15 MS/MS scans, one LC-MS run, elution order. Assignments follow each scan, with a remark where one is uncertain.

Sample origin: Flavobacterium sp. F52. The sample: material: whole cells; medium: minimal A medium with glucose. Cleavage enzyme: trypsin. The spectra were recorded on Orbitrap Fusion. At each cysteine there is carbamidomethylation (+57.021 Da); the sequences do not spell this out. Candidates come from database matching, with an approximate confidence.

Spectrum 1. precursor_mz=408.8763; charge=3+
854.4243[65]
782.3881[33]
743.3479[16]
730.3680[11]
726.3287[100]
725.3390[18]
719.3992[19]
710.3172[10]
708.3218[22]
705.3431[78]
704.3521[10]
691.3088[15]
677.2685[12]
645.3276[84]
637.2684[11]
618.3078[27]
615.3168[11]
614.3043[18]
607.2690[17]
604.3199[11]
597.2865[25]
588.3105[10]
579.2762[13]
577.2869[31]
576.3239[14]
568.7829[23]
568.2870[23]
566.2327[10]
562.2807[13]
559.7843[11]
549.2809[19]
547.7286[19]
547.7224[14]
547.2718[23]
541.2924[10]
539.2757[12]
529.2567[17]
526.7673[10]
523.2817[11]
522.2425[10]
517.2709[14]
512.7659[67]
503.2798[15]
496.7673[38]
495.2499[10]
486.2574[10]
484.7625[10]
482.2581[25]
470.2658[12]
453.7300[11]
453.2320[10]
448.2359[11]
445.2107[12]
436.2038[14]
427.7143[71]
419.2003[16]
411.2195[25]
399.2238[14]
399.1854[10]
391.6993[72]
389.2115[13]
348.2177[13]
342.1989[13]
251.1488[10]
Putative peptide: AEGLKEDAYTK
Certainty: 99%
Ion assignments: b8-17^2 399.1854 | y3 411.2195 | y7-17^2 419.2003 | y7^2 427.7143 | y4 482.2581 | y9^2 512.7659 | y10-18^2 568.2870 | y10-17^2 568.7829 | y10^2 577.2869 | y5-18 579.2762 | y5 597.2865 | y6-18 708.3218 | b7-18 725.3390 | y6 726.3287 | b7 743.3479 | y7 854.4243

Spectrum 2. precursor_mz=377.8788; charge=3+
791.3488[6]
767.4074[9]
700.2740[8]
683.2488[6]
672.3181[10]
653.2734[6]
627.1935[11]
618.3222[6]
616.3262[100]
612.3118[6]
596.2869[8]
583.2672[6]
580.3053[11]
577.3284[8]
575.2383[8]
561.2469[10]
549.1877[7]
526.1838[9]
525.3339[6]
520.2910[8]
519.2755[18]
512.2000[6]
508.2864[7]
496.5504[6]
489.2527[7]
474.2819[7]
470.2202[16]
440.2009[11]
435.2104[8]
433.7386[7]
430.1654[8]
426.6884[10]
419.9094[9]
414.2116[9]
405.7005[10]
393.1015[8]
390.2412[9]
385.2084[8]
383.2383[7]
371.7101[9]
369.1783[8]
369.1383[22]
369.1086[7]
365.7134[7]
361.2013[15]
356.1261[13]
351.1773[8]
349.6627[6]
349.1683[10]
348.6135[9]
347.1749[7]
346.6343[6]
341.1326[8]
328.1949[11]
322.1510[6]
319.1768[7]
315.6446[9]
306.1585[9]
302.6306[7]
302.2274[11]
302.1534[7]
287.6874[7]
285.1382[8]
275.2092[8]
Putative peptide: TISTLPEDKK
Certainty: 90%
Ion assignments: y2 275.2092 | b4-18 385.2084 | y3 390.2412 | y4 519.2755 | y5 616.3262

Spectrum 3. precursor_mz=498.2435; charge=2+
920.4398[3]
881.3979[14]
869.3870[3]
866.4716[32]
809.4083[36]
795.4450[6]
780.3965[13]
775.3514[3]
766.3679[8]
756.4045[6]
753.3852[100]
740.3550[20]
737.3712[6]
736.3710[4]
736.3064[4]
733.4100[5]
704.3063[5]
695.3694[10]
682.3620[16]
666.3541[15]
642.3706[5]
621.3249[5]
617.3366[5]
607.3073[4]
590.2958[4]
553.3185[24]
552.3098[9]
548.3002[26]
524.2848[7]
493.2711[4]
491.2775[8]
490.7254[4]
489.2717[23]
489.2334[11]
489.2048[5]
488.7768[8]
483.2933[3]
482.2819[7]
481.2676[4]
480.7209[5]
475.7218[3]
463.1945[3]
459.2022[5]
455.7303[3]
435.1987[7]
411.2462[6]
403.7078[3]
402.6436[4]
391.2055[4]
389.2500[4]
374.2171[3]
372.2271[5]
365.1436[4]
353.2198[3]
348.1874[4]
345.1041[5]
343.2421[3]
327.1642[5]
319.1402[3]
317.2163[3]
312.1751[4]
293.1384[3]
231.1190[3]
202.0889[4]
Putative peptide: GEGGFGSTGVK
Certainty: 90%
Ion assignments: y7^2 348.1874 | precursor-18^2 489.2334 | y5 491.2775 | y6 548.3002 | y7 695.3694 | y9 809.4083 | y10-18 920.4398
Probably co-isolated: KISNYITR, 2+, precursor 497.79. Ions: y3 389.2500 | y4 552.3098 | y5 666.3541 | y6 753.3852 | y7 866.4716

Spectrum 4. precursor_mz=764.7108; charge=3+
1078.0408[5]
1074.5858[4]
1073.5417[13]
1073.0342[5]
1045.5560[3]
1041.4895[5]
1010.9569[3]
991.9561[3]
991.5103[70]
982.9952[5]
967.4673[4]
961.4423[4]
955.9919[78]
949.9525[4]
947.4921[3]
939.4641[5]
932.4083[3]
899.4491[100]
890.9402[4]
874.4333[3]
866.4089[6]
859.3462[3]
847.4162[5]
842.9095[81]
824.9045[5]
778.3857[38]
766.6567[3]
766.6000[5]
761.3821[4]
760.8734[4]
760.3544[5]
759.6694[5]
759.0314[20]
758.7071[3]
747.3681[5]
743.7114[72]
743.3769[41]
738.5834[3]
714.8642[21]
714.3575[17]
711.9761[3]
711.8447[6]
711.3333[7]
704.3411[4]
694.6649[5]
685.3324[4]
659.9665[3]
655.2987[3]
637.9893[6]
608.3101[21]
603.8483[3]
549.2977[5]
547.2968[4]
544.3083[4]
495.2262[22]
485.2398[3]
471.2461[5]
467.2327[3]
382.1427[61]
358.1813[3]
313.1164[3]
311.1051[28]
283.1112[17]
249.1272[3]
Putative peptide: M(ox)YALLEQSNERPPSAEEIAK
Certainty: 90%
Ion assignments: a2 283.1112 | b2 311.1051 | b3 382.1427 | a4 467.2327 | y9^2 471.2461 | b4 495.2262 | b5-64 544.3083 | y10^2 549.2977 | b5 608.3101 | y13^2 714.3575 | y13^2+i 714.8642 | precursor-64^3 743.3769 | precursor-64^3+i 743.7114 | precursor-18^3 758.7071 | precursor-17^3 759.0314 | y14^2 778.3857 | y15^2 842.9095 | y16-17^2 890.9402 | y16^2 899.4491 | y17^2 955.9919 | y18-17^2 982.9952 | y18^2 991.5103 | y19^2 1073.0342 | y19^2+i 1073.5417

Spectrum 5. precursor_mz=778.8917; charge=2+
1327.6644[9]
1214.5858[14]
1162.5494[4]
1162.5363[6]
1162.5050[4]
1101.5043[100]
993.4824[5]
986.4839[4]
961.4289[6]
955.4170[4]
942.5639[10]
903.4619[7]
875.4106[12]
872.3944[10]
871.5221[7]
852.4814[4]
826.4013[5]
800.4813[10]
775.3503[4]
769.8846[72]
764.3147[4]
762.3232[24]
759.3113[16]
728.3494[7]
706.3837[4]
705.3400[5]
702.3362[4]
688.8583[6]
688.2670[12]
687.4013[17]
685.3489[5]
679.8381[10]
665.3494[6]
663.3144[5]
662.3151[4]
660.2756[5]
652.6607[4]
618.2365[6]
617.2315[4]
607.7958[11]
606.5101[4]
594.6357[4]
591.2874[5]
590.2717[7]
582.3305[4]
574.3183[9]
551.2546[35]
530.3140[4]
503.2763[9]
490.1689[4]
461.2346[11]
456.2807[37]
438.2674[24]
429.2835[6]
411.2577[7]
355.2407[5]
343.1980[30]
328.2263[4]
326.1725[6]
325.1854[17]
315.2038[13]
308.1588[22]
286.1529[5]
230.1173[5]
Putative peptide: QTILPEIGDEGQEK
Certainty: 99%
Ion assignments: b2 230.1173 | a3 315.2038 | b3-18 325.1854 | b3-17 326.1725 | b3 343.1980 | b4-18 438.2674 | b4 456.2807 | y4 461.2346 | y10^2 551.2546 | y5 590.2717 | y11^2 607.7958 | b6-17 665.3494 | y6-17 688.2670 | y7 762.3232 | precursor-18^2 769.8846 | b8 852.4814 | y8 875.4106 | y10 1101.5043 | y11 1214.5858 | y12 1327.6644

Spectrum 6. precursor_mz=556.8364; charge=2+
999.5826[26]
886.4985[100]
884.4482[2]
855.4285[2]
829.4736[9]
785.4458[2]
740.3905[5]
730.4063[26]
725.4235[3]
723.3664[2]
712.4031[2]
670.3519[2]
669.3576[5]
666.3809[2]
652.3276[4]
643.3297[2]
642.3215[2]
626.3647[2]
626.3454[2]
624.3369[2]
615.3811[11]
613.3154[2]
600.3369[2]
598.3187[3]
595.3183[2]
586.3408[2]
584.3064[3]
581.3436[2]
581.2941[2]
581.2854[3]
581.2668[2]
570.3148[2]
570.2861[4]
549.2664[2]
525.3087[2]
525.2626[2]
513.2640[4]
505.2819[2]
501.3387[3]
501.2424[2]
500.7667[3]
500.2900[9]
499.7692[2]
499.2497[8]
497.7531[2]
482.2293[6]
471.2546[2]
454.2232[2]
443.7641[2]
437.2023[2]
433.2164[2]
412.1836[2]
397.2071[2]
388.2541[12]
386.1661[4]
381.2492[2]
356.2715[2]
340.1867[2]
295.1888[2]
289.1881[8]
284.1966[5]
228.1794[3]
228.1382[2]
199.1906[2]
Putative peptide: ILGVDNIVAAK
Certainty: 99%
Ion assignments: b3 284.1966 | y3 289.1881 | internal-GVDN 386.1661 | y4 388.2541 | y10^2 500.2900 | y5 501.3387 | y6 615.3811 | y7-18 712.4031 | b7 725.4235 | y7 730.4063 | y8 829.4736 | y9 886.4985 | y10 999.5826

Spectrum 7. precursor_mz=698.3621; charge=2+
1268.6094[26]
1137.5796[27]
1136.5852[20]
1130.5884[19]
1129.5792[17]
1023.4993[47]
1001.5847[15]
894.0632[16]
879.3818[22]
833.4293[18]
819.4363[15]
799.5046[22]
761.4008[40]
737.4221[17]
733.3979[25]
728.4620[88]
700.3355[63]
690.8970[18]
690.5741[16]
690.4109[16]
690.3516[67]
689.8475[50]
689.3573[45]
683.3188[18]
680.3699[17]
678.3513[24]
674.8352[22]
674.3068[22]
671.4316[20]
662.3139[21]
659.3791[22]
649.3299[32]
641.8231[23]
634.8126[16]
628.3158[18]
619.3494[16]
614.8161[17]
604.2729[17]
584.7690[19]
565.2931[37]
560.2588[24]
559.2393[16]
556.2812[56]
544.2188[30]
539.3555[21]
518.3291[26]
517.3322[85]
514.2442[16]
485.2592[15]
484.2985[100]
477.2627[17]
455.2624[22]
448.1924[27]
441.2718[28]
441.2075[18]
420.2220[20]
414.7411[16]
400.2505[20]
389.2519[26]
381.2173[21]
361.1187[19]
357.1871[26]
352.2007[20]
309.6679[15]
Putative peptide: KMIFDEDGISLK
Certainty: 90%
Ion assignments: y5 517.3322 | b10-17^2 560.2588 | precursor-18^2 689.3573 | precursor-17^2 689.8475 | precursor-17^2+i 690.3516 | y7 761.4008 | b7 879.3818 | y9 1023.4993 | y10 1136.5852 | y10+i 1137.5796

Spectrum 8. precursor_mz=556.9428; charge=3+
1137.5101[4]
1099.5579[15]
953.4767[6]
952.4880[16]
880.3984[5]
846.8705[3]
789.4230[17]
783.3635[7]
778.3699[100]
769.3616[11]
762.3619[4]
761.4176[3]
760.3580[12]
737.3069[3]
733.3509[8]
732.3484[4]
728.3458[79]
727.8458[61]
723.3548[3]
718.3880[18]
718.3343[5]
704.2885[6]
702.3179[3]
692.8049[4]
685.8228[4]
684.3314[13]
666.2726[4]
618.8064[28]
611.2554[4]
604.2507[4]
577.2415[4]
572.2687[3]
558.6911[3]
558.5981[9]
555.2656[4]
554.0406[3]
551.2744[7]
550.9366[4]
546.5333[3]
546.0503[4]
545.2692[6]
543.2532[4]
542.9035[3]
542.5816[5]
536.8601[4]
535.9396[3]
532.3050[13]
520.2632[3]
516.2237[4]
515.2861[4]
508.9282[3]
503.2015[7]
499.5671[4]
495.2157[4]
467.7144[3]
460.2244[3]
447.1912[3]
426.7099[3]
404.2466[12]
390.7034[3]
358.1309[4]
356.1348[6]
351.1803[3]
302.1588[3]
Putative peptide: LTSMHFYAWQSGLK
Certainty: 99%
Ion assignments: y6-17^2 351.1803 | internal-SMH 356.1348 | y4 404.2466 | y5-17 515.2861 | y5 532.3050 | precursor-18^3 550.9366 | precursor-17^3 551.2744 | y10^2 618.8064 | y11^2 684.3314 | y6 718.3880 | y12^2 727.8458 | y12^2+i 728.3458 | y13-18^2 769.3616 | y13^2 778.3699 | y7 789.4230 | b7 880.3984 | y8 952.4880 | y9 1099.5579 | b9 1137.5101

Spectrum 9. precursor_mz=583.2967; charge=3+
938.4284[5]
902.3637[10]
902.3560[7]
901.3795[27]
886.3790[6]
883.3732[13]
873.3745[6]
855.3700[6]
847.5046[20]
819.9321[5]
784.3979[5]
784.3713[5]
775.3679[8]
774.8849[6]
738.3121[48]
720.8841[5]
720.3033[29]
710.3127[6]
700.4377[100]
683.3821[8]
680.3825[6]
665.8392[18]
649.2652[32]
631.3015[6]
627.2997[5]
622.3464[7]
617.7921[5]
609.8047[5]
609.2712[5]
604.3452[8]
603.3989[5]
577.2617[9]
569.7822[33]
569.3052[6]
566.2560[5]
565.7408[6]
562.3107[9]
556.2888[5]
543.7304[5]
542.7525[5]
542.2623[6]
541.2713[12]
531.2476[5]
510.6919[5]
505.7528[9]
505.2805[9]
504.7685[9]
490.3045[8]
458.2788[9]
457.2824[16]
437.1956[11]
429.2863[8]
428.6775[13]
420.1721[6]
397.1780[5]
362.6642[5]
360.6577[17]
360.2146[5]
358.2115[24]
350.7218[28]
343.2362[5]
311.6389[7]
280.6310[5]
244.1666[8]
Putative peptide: ETGHQNAYFPLFVPK
Certainty: 90%
Ion assignments: y2 244.1666 | y3 343.2362 | y6^2 350.7218 | internal-FPL 358.2115 | b7-18^2 360.6577 | internal-PLFV 457.2824 | y4 490.3045 | internal-FPLF 505.2805 | b6-18 649.2652 | y6 700.4377 | b7-18 720.3033 | b7 738.3121 | y7 847.5046 | b8-18 883.3732 | b8 901.3795

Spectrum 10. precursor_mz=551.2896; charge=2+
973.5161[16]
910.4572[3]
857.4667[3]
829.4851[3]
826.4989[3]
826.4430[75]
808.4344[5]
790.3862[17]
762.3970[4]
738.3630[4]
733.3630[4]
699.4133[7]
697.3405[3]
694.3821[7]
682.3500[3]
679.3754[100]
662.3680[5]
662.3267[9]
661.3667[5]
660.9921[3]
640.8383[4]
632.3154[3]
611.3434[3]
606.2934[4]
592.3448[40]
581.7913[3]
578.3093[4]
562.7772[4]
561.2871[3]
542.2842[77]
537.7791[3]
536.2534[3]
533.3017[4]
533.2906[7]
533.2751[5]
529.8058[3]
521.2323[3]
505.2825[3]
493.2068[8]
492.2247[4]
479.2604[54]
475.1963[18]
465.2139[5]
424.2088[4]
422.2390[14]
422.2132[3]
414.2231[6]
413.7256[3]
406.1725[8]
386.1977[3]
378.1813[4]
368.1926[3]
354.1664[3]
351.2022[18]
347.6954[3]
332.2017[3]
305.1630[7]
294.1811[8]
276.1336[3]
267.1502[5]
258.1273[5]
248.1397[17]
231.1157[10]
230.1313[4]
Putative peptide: QFFSLGAGFK
Certainty: 99%
Ion assignments: a2 248.1397 | b2 276.1336 | y2 294.1811 | y3 351.2022 | b3-17 406.1725 | y8^2 413.7256 | y4 422.2390 | y5 479.2604 | b4-18 492.2247 | b4-17 493.2068 | precursor-18^2 542.2842 | y6 592.3448 | b5-17 606.2934 | y7-18 661.3667 | b6-18 662.3267 | y7 679.3754 | b7-18 733.3630 | b8-18 790.3862 | y8-18 808.4344 | y8 826.4430 | y9 973.5161

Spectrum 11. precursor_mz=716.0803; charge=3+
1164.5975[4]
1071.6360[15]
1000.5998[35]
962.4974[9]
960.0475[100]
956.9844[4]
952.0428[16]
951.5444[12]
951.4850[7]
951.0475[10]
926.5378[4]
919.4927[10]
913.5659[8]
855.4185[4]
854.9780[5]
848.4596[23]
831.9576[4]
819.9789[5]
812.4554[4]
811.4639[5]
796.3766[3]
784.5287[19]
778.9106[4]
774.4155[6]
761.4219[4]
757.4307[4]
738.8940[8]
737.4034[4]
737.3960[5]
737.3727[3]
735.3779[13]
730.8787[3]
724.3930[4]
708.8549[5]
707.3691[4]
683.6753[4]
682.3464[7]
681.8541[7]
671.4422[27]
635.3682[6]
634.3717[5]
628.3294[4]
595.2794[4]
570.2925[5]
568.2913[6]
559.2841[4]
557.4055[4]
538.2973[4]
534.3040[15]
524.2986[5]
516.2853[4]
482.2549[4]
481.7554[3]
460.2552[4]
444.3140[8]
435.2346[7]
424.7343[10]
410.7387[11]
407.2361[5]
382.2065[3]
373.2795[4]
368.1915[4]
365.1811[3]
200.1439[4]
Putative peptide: NIPISHVSNIASEINLAIIK
Certainty: 99%
Ion assignments: y3 373.2795 | b8^2 424.7343 | internal-PISH 435.2346 | y4 444.3140 | b9^2 481.7554 | internal-PISHV 534.3040 | b10^2 538.2973 | y5 557.4055 | y6 671.4422 | b13^2 681.8541 | b7 761.4219 | y7 784.5287 | y15^2 811.4639 | b8 848.4596 | y16^2 854.9780 | y8 913.5659 | y18-18^2 951.0475 | y18-17^2 951.5444 | y18-17^2+i 952.0428 | y18^2 960.0475 | b9 962.4974 | y9 1000.5998 | y10 1071.6360

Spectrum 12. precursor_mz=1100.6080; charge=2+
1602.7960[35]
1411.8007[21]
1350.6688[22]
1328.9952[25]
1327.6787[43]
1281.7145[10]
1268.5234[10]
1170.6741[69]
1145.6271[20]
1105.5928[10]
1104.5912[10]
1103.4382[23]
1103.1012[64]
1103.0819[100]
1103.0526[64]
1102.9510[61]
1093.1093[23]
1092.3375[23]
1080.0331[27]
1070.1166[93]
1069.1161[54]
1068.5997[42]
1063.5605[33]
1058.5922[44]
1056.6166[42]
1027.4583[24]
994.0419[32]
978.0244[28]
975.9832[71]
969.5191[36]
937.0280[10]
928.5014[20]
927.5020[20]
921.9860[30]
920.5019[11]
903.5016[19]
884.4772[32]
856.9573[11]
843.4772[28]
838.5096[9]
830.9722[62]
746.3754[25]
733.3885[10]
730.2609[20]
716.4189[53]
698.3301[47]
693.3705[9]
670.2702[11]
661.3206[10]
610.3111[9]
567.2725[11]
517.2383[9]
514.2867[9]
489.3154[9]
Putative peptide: TIDALM(ox)KLELPSGVEVEIKV
Certainty: 90%
Ion assignments: b5 514.2867 | b6 661.3206 | b13^2 693.3705 | y6 716.4189 | b16^2 856.9573 | b18^2 978.0244 | y13 1411.8007

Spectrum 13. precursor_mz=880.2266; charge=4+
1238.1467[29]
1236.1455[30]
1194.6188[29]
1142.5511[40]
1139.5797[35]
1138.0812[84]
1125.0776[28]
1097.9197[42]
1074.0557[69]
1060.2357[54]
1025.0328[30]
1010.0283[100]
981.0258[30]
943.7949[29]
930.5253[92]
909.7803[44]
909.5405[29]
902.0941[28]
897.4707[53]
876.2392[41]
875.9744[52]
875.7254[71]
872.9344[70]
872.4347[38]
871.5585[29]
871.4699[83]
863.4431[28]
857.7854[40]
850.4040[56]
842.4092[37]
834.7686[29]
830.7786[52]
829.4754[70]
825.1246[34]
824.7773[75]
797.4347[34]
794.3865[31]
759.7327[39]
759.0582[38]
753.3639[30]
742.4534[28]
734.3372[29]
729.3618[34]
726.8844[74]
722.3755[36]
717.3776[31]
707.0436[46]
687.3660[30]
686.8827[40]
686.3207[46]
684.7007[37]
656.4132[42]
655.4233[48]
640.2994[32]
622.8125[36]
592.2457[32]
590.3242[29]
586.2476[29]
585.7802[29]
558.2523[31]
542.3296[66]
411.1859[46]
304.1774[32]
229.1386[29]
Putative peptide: INLIGDDKGGLYLFDRDIQQLTVTSSIAINPK
Certainty: 90%
Ion assignments: y5 542.3296 | y6 655.4233 | b13^2 686.8827 | y7 742.4534 | b20^3 759.0582 | y8 829.4754 | precursor-18^4 875.7254 | precursor-17^4 875.9744 | y9 930.5253 | b18^2 1010.0283 | b19^2 1074.0557 | b20^2 1138.0812 | b21^2 1194.6188 | b22-18^2 1236.1455

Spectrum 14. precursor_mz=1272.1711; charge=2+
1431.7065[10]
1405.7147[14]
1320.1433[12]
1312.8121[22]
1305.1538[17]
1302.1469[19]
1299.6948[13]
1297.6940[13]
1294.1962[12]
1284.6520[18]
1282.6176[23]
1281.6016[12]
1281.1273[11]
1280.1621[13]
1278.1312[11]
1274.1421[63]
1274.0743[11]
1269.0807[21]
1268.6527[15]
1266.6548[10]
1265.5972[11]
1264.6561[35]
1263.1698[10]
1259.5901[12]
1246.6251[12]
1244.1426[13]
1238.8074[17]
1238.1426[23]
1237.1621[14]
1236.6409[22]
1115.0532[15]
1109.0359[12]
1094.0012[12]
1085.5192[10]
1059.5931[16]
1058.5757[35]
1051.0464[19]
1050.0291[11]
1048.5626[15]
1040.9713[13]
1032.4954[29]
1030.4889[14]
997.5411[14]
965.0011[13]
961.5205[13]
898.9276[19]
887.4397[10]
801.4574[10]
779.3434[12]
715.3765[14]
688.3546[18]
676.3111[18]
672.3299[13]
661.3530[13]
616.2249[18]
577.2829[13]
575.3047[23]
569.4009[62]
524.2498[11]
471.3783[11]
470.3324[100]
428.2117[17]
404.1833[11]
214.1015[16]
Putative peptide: NEAIFLSEQPFNLNDEIVPLIK
Certainty: 60%
Ion assignments: b4 428.2117 | y4 470.3324 | y5 569.4009 | b9 1032.4954 | y18^2 1058.5757 | b11-17 1259.5901 | precursor-18^2 1263.1698

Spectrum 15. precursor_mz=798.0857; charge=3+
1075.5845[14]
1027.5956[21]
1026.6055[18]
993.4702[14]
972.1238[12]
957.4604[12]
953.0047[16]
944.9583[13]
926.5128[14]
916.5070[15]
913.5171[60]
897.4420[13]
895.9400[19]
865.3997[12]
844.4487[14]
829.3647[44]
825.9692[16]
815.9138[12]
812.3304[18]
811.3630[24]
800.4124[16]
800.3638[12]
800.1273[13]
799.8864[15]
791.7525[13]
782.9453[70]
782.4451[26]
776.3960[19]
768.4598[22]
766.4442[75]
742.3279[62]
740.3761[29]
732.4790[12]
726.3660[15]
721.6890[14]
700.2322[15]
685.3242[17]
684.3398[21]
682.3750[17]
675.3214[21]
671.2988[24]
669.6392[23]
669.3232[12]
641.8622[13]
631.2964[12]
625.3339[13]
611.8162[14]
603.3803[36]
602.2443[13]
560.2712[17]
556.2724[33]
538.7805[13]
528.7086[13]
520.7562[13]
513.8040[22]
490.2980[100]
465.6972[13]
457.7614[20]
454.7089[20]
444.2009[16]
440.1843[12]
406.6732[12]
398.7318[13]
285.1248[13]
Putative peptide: NIDEAQASPLAQQLFYLPFVK
Certainty: 90%
Ion assignments: y4 490.2980 | y8^2 513.8040 | y5 603.3803 | y10^2 641.8622 | b6 671.2988 | b7 742.3279 | y6 766.4442 | y13^2 782.4451 | b8-18 811.3630 | b8-17 812.3304 | y14^2 825.9692 | b8 829.3647 | y7 913.5171 | y16-18^2 916.5070 | y8 1026.6055